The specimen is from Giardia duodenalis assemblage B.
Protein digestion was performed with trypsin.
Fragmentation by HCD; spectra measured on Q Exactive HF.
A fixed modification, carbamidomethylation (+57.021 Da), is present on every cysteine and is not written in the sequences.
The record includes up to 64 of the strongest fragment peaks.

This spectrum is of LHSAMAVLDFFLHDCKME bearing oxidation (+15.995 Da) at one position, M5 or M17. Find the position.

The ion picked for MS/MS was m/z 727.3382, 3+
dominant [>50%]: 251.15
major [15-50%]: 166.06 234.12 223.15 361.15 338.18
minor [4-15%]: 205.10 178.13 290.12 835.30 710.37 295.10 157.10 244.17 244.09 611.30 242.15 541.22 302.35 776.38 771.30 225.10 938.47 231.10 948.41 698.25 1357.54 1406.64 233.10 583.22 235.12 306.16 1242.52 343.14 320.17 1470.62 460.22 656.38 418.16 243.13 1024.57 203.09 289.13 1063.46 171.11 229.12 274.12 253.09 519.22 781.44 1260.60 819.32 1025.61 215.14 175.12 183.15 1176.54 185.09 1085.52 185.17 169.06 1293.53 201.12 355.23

Site assignment: M17 (LHSAMAVLDFFLHDCKM[+15.9949]E). Supporting ion data: y2 at 295.10, b7 at 710.37 and y6 at 835.30. Fit: M17, not M5.

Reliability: confident
Peak identities:
223.15,a2
231.10,y2-CH4SO
251.15,b2
274.12,int AMA
290.12,int SAM
295.10,y2
320.17,b3-H2O
338.18,b3
361.15,int SAMA
418.16,y6 2+
519.22,y4-CH4SO
541.22,int HDCK
583.22,y4
611.30,b6
698.25,y5
710.37,b7
771.30,y6-CH4SO
835.30,y6
938.47,b9
1242.52,y9
1357.54,y10
1406.64,y11-CH4SO